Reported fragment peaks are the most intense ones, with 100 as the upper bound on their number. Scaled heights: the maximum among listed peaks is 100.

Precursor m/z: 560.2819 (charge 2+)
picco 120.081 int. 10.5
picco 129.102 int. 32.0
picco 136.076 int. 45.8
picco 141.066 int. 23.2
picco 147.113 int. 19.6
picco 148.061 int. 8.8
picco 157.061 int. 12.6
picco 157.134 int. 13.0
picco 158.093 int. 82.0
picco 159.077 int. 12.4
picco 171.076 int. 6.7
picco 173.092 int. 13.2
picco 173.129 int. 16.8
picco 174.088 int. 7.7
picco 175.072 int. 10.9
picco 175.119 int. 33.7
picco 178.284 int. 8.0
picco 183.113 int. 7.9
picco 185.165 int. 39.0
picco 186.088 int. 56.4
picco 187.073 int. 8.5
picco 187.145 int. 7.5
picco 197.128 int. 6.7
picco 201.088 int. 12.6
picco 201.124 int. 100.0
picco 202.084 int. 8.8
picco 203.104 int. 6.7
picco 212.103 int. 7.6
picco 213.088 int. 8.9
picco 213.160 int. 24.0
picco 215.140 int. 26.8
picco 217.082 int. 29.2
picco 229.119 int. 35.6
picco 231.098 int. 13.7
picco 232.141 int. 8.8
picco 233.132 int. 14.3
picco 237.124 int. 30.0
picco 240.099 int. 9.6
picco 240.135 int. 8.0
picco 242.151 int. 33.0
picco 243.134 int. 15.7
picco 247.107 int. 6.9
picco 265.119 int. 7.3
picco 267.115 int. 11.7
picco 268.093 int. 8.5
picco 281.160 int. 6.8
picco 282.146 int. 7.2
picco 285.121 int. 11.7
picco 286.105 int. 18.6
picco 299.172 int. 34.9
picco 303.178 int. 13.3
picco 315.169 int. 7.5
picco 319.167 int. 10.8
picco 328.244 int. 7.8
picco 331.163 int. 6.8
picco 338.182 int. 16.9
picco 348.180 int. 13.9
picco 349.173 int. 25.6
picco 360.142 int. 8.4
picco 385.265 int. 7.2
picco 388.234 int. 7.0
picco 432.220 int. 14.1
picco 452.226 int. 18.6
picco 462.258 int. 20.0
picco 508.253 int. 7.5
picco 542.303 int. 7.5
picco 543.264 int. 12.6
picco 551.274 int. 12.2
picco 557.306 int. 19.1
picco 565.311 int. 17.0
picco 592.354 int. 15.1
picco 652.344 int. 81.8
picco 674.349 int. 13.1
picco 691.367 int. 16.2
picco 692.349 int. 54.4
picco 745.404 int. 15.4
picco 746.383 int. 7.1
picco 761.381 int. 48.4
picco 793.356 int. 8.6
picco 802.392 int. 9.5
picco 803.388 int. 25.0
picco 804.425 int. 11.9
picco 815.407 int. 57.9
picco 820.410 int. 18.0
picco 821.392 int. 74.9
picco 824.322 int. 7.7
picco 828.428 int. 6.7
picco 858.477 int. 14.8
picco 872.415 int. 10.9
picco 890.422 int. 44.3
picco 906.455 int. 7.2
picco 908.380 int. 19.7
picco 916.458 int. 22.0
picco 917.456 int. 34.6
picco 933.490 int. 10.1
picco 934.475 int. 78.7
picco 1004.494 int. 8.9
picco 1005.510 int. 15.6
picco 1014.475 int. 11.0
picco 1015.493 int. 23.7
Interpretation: NAIEETQ(deam)VSK, 0.95
PTMs: deamidation on Q7; Molecular formula: C46H78N12O20; Monoisotopic mass: 1118.5455 Da; Error: +3.3 ppm; Bonds covered: 6 of 9; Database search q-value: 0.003; Neutral mass: 1118.549 Da
Peaks accounted for: 147.11 y1, 462.26 y4, 692.35 y6, 821.39 y7, 934.48 y8, 1005.51 y9, 186.09 b2, 299.17 b3, 129.10 y1-18, 803.39 y7-18, 916.46 y8-18, 917.46 y8-17, 281.16 b3-18, 282.15 b3-17, 158.09 a2, 551.27 p-18^2+, 360.14 int(EET)

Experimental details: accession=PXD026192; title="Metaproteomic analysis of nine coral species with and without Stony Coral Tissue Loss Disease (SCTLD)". Sample conditions: organism: Colpophyllia natans; material: coral nubbin (tissue with skeleton). The protein sample was treated with trypsin for digestion. MS/MS acquired on Orbitrap Fusion Lumos.